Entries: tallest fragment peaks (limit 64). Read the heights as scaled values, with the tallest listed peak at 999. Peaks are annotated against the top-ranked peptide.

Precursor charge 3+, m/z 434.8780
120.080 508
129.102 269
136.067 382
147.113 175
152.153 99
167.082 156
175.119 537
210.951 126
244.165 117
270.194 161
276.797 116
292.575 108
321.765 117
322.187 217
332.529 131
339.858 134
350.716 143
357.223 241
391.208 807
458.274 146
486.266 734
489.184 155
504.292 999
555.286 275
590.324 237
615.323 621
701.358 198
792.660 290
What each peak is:
mz,ion
120.080,imm. F
175.119,y1
270.194,b2
322.187,y2
357.223,b3
391.208,y3-H3PO4
458.274,a4
486.266,b4
489.184,y3
504.292,y4-H3PO4
555.286,b5-H2O
701.358,b6
Possible peptides: {"RLSESQLS[Phospho]FR": "confident"}
Mods: phosphorylation on S8
Calculated mass: 1301.6129 Da
Explained intensity: 61%
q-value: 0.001
Organism: Homo sapiens
Observed mass: 1301.612 Da
Residues whose order the peaks leave open: R1-L2, S5-Q6

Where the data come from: Source organism: Homo sapiens. Sample details: material: cancer cell line. The enzyme used for digestion was trypsin. The instrument was Q Exactive Plus.